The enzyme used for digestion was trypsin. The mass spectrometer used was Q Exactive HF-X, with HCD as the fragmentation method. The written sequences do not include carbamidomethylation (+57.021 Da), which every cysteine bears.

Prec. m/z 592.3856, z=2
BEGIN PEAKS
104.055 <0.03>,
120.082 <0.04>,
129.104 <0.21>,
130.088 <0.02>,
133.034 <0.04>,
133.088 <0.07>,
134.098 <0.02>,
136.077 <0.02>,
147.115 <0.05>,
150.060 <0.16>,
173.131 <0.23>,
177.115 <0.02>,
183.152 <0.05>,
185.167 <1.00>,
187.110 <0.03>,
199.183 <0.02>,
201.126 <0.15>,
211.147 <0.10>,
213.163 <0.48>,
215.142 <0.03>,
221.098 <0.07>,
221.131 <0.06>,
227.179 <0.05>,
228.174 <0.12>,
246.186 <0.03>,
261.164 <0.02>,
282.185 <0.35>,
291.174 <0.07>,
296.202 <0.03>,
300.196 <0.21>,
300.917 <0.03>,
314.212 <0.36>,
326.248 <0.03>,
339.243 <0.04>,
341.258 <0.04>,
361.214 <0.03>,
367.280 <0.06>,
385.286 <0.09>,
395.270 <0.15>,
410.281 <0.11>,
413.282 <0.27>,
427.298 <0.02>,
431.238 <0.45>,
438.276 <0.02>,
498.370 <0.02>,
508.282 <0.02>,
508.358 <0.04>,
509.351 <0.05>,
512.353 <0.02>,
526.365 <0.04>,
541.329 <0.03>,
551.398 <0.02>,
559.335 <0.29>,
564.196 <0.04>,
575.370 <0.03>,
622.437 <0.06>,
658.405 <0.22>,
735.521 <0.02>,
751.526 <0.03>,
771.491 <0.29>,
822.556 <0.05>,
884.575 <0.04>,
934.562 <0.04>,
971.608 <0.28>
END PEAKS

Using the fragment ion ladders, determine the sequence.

The neutral mass of the precursor (m/z 592.3856, 2+) is 1182.757 Da.

y series | from C-terminus | start H2O + H+ (19.018):
y1 150.060: +131.042 = M
y2 221.098: +71.038 = A
y4 431.238: +210.140 = perhaps L/I + P (order unknown)
y5 559.335: +128.097 = K
y6 658.405: +99.070 = V
y7 771.491: +113.086 = L/I
y8 884.575: +113.084 = L/I
y9 971.608: +87.033 = S
Gap between the last y ion and the whole peptide (MH+): 212.16 = perhaps L/I + V (order unknown)

b series from the N-terminal end, starting value H+ (1.007):
b2 213.163: +212.156 = perhaps L/I + V (order unknown)
b3 300.196: +87.033 = S
b4 413.282: +113.086 = L/I
b5 526.365: +113.083 = L/I

From these steps alone: (212.156 Da)SLLVK(210.140 Da)AM. Each L may be isoleucine.

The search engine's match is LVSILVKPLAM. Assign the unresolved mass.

The gap of 212.156 is LV, calculated 212.152.
The gap of 210.140 is PL, calculated 210.137.
The peptide's calculated mass is 1182.741 Da.

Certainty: near certain
Assigned peaks:
150.060	y1
221.098	y2
431.238	y4
559.335	y5
658.405	y6
771.491	y7
884.575	y8
971.608	y9
213.163	b2
300.196	b3
413.282	b4
526.365	b5
282.185	b3-18
395.270	b4-18
508.358	b5-18
735.521	b7-18
509.351	b10-17^2
185.167	a2
385.286	a4
498.370	a5
173.131	int SI-28
183.152	int PL-28
187.110	int VS
199.183	int IL-28
201.126	int SI
211.147	int PL
227.179	int IL
228.174	int VK
296.202	int SIL-18
314.212	int SIL
326.248	int ILV
339.243	int KPL
341.258	int LVK
410.281	int KPLA
104.055	Imm-M